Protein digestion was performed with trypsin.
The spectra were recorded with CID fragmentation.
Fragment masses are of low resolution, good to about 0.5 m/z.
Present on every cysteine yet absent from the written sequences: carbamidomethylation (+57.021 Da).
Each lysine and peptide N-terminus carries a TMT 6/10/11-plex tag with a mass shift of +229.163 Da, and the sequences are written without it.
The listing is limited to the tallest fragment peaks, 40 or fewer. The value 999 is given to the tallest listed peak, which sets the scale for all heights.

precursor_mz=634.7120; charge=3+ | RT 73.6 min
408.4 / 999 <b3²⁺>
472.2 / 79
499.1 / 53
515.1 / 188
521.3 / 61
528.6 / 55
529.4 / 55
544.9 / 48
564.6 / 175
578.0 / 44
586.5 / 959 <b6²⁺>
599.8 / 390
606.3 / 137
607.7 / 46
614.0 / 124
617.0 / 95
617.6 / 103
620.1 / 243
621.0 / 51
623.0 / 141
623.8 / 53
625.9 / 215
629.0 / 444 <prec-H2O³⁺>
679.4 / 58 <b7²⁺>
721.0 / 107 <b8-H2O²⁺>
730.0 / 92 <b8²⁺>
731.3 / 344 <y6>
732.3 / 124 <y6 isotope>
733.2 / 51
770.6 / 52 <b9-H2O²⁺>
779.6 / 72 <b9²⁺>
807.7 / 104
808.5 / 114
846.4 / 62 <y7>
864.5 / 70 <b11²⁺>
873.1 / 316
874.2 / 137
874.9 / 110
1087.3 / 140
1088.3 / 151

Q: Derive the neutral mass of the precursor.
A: 1901.114 Da, calculated as (m/z − 1.00728) × 3.

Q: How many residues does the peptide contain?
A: Residues: 12.

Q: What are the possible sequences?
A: {"KLDQLDWTVGLR": "confident"}

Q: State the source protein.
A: Gem (Nuclear organelle) associated protein 4 (Gemin4, Q6P6L6), residues 762 to 773.

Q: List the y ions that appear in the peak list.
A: y6 and y7.